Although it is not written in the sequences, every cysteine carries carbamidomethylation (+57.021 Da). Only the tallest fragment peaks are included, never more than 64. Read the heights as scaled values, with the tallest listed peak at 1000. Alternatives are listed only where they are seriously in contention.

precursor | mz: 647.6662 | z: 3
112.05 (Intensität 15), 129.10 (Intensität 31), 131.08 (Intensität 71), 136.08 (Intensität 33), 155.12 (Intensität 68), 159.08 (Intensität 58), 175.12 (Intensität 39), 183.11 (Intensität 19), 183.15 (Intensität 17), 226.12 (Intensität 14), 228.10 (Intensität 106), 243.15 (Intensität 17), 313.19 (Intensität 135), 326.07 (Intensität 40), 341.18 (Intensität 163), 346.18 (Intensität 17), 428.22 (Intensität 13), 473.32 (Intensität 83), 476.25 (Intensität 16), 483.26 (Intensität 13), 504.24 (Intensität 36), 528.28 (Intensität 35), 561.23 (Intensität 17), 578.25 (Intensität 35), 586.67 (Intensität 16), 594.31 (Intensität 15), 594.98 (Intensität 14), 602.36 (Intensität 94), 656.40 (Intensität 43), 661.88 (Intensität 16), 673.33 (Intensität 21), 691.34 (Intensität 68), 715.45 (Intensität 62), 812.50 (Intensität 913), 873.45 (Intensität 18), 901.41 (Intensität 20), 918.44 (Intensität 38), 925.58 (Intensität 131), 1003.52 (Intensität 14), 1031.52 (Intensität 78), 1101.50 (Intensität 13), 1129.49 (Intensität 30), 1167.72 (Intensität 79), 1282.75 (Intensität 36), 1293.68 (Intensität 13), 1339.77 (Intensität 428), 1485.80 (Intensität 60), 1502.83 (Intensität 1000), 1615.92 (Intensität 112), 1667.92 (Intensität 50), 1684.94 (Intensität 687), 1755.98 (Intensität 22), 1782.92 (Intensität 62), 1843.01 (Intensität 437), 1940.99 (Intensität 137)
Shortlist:
1. SAS[+79.9663]IYGDNKLPLEGLKR - 80%
2. S[+79.9663]ASIYGDNKLPLEGLKR - 15%
These differ only in where the modification sits.
Peak identities for the leading candidate:
y13: 1502.83
y7: 812.50
y15-H3PO4: 1684.94
y12: 1339.77
b4-H3PO4: 341.18
parent: 1940.99
y8: 925.58
y14: 1615.92
b3-H3PO4: 228.10
y5: 602.36
y4: 473.32
y10: 1167.72
b10-H3PO4: 1031.52
a2: 131.08
y15: 1782.92
y6: 715.45
y13-NH3: 1485.80
b2: 159.08
b3: 326.07
y1: 175.12
b9-H3PO4: 918.44
b5-H3PO4: 504.24
y11: 1282.75
immonium Y: 136.08
b10: 1129.49
y16-H3PO4: 1755.98
int NK: 243.15
y12-NH3²⁺: 661.88
y15³⁺: 594.98
a10: 1101.50

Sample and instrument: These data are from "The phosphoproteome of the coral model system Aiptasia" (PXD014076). This sample is of Exaiptasia diaphana origin. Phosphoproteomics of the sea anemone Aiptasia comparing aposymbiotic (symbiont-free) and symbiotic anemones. Urea lysis, FASP trypsin/Lys-C digestion, high pH reversed-phase fractionation, TiO2 phosphopeptide enrichment, nanoLC on C18 with Q Exactive HF (DDA) or Orbitrap Fusion Lumos (DIA). Experimental condition: material: whole anemones; extract: TiO2 phosphopeptide enrichment after high pH fractionation. Digest: trypsin. Processing: isotope clusters collapsed and converted to charge 1; other peaks left as measured.